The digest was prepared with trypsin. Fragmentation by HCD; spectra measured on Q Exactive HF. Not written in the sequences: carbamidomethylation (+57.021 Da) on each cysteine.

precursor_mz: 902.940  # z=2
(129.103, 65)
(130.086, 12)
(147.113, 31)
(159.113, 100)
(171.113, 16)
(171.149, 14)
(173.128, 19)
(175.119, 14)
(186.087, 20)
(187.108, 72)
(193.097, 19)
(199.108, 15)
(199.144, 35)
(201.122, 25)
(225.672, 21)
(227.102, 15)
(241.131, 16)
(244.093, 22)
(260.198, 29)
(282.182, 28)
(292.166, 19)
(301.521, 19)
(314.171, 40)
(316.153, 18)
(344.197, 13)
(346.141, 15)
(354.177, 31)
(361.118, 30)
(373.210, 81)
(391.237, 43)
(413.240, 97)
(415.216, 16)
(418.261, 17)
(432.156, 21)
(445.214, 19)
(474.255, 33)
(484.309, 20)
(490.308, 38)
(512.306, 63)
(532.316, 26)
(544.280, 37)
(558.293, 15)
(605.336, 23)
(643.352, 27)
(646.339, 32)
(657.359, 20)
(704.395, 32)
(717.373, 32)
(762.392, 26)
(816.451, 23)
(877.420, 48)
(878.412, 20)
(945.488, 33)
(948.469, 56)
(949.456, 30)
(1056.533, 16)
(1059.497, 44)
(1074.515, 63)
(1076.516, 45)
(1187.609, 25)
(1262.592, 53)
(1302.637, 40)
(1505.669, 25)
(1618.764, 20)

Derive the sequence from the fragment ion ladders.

Precursor m/z = 902.940, charge = 2+, neutral mass = 1803.865 Da.

The y ions, taken from the C-terminus, build up from water plus a proton (19.018):
y1 147.113: +128.095 = K
y2 260.198: +113.085 = L/I
y4 418.261: +158.063 = perhaps A + S, or G + T (order unknown)
y5 532.316: +114.055 = N
y7 762.392: +230.076 = perhaps E + T (order unknown)
y8 877.420: +115.028 = D
y9 948.469: +71.049 = A
y10 1076.516: +128.047 = Q
y11 1262.592: +186.076 = W
y13 1505.669: +243.077 = perhaps D + Q, or E + N (order unknown)
y14 1618.764: +113.095 = L/I
Subtracting the last y ion from MH+: 186.11 = perhaps S + V (order unknown)

We read the b series from the N-terminus, starting from a proton (1.007):
b2 187.108: +186.101 = perhaps S + V (order unknown)
b4 415.216: +228.108 = perhaps D + L/I, or E + V, or M + P (order unknown)

The complement of y 1505.669 lies 115.00 from b 415.216: D
The complement of y 1262.592 lies 128.07 from b 415.216: Q

That gives <186.101>LDQWQAD<230.076>N<158.063>LK; these steps do not settle the rest. L = Leu or Ile.

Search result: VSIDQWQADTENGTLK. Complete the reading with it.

186.101 = VS (calculated 186.100)
230.076 = TE (calculated 230.090)
158.063 = GT (calculated 158.069)
The peptide's calculated mass is 1803.864 Da.

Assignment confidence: almost certain
Assigned peaks: 129.103 -> y1-H2O, 130.086 -> y1-NH3, 147.113 -> y1, 159.113 -> a2, 187.108 -> b2, 260.198 -> y2, 282.182 -> b3-H2O, 415.216 -> b4, 418.261 -> y4, 532.316 -> y5, 643.352 -> y6-H2O, 762.392 -> y7, 877.420 -> y8, 948.469 -> y9, 1059.497 -> y10-NH3, 1076.516 -> y10, 1262.592 -> y11, 1505.669 -> y13, 1618.764 -> y14